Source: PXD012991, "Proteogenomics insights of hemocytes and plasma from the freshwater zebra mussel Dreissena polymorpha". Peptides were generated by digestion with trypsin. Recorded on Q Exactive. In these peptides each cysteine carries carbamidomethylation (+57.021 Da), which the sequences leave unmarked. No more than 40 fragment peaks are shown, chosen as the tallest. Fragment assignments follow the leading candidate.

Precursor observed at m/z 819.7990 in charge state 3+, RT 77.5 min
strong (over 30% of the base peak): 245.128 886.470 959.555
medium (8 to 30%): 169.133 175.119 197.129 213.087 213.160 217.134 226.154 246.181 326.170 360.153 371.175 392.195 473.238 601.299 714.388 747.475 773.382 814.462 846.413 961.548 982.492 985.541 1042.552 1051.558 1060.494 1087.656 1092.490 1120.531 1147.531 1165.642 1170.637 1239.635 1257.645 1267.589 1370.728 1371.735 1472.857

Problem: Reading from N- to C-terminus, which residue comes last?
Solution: K, lysine.

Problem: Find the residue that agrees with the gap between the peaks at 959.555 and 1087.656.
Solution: With a residue mass of 128.095, lysine (K) matches the gap of 128.101.

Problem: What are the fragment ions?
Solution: y8 (959.555); b8 (886.470); y2 (246.181); b9 (985.541); b7 (773.382); int PDFIQ (601.299); y14 (1472.857); int PD (213.087); b2 (226.154); int PDF (360.153); y9 (1087.656); b14 isotope (1371.735); b14 (1370.728); int PDI (326.170); b13 (1257.645); int PDFI (473.238); int LV (213.160); y6 (747.475); b13-H2O (1239.635); b10 (1042.552)

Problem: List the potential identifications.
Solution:
1. KPDIDGFLVGGASLKPDFIQIVK (99%)

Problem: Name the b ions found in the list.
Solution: b2, b7, b8, b9, b10, b13 and b14.

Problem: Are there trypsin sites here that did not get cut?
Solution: None were missed.